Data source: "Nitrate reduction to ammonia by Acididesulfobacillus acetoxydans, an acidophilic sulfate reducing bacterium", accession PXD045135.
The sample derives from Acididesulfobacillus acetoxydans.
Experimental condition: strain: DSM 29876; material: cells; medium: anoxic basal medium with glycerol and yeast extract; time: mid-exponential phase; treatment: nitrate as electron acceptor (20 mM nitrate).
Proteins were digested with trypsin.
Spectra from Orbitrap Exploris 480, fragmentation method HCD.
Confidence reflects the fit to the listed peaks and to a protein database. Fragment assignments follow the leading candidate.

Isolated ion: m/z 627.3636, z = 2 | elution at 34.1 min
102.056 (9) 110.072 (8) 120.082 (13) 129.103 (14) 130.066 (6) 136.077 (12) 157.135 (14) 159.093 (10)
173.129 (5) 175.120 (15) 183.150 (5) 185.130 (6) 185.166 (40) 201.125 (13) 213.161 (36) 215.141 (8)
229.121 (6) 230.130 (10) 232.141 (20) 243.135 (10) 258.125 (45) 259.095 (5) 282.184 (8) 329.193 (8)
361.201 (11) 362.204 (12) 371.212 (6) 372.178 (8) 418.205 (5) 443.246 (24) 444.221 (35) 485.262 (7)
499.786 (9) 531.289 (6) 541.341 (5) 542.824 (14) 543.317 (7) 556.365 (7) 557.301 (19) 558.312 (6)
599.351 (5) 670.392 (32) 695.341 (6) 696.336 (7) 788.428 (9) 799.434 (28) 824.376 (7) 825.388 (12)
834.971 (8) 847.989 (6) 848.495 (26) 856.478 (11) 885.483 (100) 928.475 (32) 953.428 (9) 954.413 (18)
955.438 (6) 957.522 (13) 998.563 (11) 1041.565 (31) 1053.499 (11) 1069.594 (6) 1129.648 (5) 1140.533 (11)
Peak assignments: 102.056 -> Imm-E | 175.120 -> y1 | 185.166 -> a2 | 213.161 -> b2 | 232.141 -> y2 | 372.178 -> internal LEE | 444.221 -> y4 | 485.262 -> internal LLEE | 557.301 -> y5 | 670.392 -> y6 | 799.434 -> y7 | 928.475 -> y8 | 1041.565 -> y9
Assignment: VLLEELLPDGR 99%
PTMs: none
Elemental formula: C56H96N14O18
Mass error: +7.9 ppm
Bond coverage: 8 of 10
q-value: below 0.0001
Organism: Acididesulfobacillus acetoxydans
Observed mass: 1252.713 Da
Order not fixed by the main ion series: V1-L2, P8-D9